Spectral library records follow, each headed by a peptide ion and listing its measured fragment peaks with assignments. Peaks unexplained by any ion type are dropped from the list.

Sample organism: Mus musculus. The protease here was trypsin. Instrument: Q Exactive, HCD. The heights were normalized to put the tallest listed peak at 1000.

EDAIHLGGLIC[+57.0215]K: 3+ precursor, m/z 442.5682
    102.055;134 a1
    110.071;1000 immonium H
    129.102;273 y1-H2O
    130.086;131 y1-NH3
    133.043;192 immonium C(cam)
    147.113;243 y1
    157.133;327 int AI-CO
    185.128;230 int AI
    223.155;227 int IH-CO
    227.066;152 b2-H2O
    228.134;103 int LGG
    251.150;383 int IH
    274.122;127 int IC[+57.0215]
    289.132;138 y2-H2O
    307.143;871 y2
    322.187;197 int AIH
    341.218;86 int LGGL
    365.190;88 int HLGG
    420.227;422 y3
    449.252;473 y8(2+)
    548.245;303 b5-H2O
    590.336;101 y5
    647.353;479 y6
    760.437;390 y7
    775.367;186 b8-H2O
    897.491;93 y8
Est. probability: 0.99

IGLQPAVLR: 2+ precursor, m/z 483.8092
    101.071;371 immonium Q
    143.118;930 a2
    158.092;623 y1-NH3
    171.112;934 b2
    175.119;1000 y1
    284.196;440 b3
    555.359;463 y5
    683.419;733 y6
    796.501;930 y7
Est. probability: 0.95

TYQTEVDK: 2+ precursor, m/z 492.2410
    101.071;197 immonium Q
    102.055;70 immonium E
    129.102;239 y1-H2O
    130.086;111 y1-NH3
    136.075;327 immonium Y
    147.113;189 y1
    231.096;56 int TE
    237.123;1000 a2
    262.139;155 y2
    265.117;93 b2
    351.176;62 y6-H2O(2+)
    361.208;106 y3
    591.297;207 y5
    701.345;117 y6-H2O
    702.328;286 y6-NH3
    719.357;262 y6
    882.416;36 y7
Est. probability: 0.90

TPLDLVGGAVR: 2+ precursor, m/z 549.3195
    171.113;370 a2
    175.119;241 y1
    183.149;299 int PL-CO
    199.108;258 b2
    201.123;65 int LD-CO
    211.144;135 int PL
    229.117;73 int LD
    257.159;88 y2-NH3
    312.192;98 b3
    326.171;409 int PLD
    402.244;90 y4
    427.218;251 b4
    439.255;132 int PLDL
    459.267;676 y5
    498.794;64 y10(2+)
    558.335;628 y6
    671.420;459 y7
    786.446;1000 y8
    899.529;615 y9
    996.583;75 y10
Est. probability: 0.99

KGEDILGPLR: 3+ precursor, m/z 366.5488
    127.087;122 int GP-CO
    155.081;130 int GP
    158.092;52 y1-NH3
    175.119;368 y1
    186.124;43 b2
    193.131;146 y3(2+)
    271.176;42 y2-NH3
    288.202;176 y2
    297.155;42 b3-H2O
    302.097;71 int GED
    315.166;138 b3
    368.228;66 y3-NH3
    385.255;248 y3
    412.182;139 b4-H2O
    413.169;50 b4-NH3
    425.249;125 y4-NH3
    430.192;350 b4
    442.276;1000 y4
    515.281;188 a5
    525.264;58 b5-H2O
    543.276;369 b5
    555.361;178 y5
Est. probability: 0.99

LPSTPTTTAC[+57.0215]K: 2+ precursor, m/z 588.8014
    129.102;778 y1-H2O
    130.086;245 y1-NH3
    133.043;333 immonium C(cam)
    147.113;529 y1
    183.149;243 a2
    307.144;175 y2
    479.229;102 y4
    532.261;305 y10(2+)
    778.372;1000 y7
    879.429;243 y8
    966.452;396 y9
Est. probability: 0.99